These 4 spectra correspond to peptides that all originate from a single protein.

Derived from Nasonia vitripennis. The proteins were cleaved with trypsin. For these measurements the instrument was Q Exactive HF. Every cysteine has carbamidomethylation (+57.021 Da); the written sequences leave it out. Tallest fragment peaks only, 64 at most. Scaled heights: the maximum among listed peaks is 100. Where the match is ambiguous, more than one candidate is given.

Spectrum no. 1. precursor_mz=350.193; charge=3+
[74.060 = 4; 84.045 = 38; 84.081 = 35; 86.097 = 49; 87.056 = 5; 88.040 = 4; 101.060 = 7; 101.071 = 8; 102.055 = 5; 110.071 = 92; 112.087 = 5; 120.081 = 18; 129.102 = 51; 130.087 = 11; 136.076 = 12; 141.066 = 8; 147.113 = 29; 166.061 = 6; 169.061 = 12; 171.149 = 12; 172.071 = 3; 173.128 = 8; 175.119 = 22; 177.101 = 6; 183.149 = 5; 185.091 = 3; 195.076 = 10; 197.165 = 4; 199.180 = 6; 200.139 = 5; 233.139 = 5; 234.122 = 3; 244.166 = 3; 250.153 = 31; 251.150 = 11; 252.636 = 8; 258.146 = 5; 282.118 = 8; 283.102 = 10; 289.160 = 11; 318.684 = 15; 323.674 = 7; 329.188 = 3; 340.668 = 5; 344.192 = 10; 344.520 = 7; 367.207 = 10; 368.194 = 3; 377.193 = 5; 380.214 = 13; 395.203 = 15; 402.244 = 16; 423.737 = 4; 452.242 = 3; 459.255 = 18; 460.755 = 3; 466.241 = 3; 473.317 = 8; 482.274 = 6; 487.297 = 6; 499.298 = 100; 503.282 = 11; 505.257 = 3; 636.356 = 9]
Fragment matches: y1 175.119; y2 289.160; y3 402.244; y4 499.298; y4²⁺ 250.153; y5 636.356; y5²⁺ 318.684; y8²⁺ 460.755; y4-NH3 482.274; y7-NH3²⁺ 423.737; y8-NH3²⁺ 452.242; b2-NH3 169.061; b3-H2O 282.118; b3-NH3 283.102; b4-H2O 395.203; a1 101.071; prec-H2O³⁺ 344.192; prec-NH3³⁺ 344.520; internal GN 172.071; internal IH 251.150; immonium Q-NH3 84.045; immonium L/I 86.097; immonium N 87.056; immonium H 110.071; immonium R-NH3 112.087
Plausible peptides:
#1 QGNIHPLNR (99%)

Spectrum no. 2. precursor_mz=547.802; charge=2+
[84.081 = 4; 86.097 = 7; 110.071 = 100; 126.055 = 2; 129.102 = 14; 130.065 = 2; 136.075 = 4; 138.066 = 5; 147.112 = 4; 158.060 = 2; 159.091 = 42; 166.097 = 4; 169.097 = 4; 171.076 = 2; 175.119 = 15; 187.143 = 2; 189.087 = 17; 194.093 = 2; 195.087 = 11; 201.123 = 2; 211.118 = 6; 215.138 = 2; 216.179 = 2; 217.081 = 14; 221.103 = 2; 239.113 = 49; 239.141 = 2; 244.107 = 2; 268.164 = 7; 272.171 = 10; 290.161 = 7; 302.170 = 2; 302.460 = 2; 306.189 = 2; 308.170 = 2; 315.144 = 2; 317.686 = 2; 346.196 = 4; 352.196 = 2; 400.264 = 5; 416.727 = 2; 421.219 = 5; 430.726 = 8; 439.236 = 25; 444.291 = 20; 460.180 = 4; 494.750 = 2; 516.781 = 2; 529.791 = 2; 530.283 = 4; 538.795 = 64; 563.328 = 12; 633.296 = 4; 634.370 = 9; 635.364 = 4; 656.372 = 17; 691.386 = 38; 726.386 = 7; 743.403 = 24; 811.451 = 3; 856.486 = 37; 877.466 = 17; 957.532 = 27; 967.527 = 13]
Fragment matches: y1 175.119; y4 444.291; y6 656.372; y7 743.403; y8 856.486; y9 957.532; b2 239.113; b3 352.196; b2-H2O 221.103; b4-H2O 421.219; b6-H2O 633.296; a2 211.118; prec-H2O²⁺ 538.795; internal TL-CO 187.143; internal LS 201.123; internal TL 215.138; internal TLS 302.170; immonium L/I 86.097; immonium H 110.071
Plausible peptides:
#1 HTLSPDVAVR (99%)

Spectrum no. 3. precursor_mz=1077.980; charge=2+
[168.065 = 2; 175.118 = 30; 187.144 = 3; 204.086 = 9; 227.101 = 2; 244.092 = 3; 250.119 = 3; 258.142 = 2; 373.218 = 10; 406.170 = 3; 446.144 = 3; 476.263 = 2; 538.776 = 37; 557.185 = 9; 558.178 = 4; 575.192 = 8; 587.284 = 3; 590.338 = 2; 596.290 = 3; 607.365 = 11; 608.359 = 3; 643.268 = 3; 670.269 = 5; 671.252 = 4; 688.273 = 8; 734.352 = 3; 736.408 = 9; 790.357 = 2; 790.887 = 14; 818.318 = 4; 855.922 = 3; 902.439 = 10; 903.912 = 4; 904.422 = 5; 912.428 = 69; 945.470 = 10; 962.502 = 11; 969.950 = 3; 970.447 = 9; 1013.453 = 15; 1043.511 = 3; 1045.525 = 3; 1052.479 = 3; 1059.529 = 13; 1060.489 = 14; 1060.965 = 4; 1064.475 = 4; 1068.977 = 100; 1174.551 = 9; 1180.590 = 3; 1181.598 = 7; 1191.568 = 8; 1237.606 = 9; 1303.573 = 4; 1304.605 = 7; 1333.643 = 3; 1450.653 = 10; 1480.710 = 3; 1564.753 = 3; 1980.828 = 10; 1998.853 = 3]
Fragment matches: y1 175.118; y4 607.365; y5 736.408; y7 962.502; y8²⁺ 538.776; y9 1191.568; y9²⁺ 596.290; y11²⁺ 734.352; y12²⁺ 790.887; y14²⁺ 912.428; y15²⁺ 969.950; y16²⁺ 1013.453; b5 575.192; b6 688.273; b16 1980.828; y4-NH3 590.338; y7-NH3 945.470; y8-NH3 1059.529; y9-NH3 1174.551; y9-H2O²⁺ 587.284; y11-NH3 1450.653; y14-NH3²⁺ 903.912; b5-H2O 557.185; b6-H2O 670.269; b6-NH3 671.252; b7-NH3 818.318; prec-H2O²⁺ 1068.977; internal PE 227.101; internal NE 244.092
Plausible peptides:
#1 ESDNELFEDNPEEYIRR (99%)

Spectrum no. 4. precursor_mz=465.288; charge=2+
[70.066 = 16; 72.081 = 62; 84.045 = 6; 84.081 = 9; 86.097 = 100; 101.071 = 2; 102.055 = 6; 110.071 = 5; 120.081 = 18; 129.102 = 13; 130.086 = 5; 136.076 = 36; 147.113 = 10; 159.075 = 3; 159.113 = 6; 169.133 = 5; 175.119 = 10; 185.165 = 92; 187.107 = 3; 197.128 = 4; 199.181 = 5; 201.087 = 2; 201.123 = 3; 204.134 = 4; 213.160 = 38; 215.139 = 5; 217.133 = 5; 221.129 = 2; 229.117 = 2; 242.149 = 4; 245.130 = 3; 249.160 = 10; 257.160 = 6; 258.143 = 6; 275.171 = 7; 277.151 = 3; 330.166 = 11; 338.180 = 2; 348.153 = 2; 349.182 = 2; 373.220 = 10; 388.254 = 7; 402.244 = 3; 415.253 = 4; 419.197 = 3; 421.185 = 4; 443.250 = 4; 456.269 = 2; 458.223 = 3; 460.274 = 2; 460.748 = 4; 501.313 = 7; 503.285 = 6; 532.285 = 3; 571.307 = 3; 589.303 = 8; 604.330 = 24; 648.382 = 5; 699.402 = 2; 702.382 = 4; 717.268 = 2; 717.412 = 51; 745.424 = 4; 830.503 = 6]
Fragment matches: y1 147.113; y2 275.171; y3 388.254; y4 503.285; y5 604.330; y6 717.412; y7 830.503; b2 213.160; y1-H2O 129.102; y1-NH3 130.086; y2-H2O 257.160; y2-NH3 258.143; y6-H2O 699.402; a2 185.165; internal LT-H2O 197.128; internal DL-CO 201.123; internal LT 215.139; internal DL 229.117; internal LQ 242.149; internal LTD 330.166; internal LLTD 443.250; internal TDLQ 458.223; immonium V 72.081; immonium Q-NH3 84.045; immonium K-NH3 84.081; immonium L/I 86.097; immonium Q 101.071
Plausible peptides:
#1 VLLTDLQK (99%)

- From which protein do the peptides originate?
  Exportin-2 (100123062, A0A7M7G7W3).

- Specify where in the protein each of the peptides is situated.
  HTLSPDVAVR (17-26), ESDNELFEDNPEEYIRR (357-373), QGNIHPLNR (700-708), VLLTDLQK (825-832).

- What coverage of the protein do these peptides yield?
  The protein has 967 residues and they cover 44 of them (5%).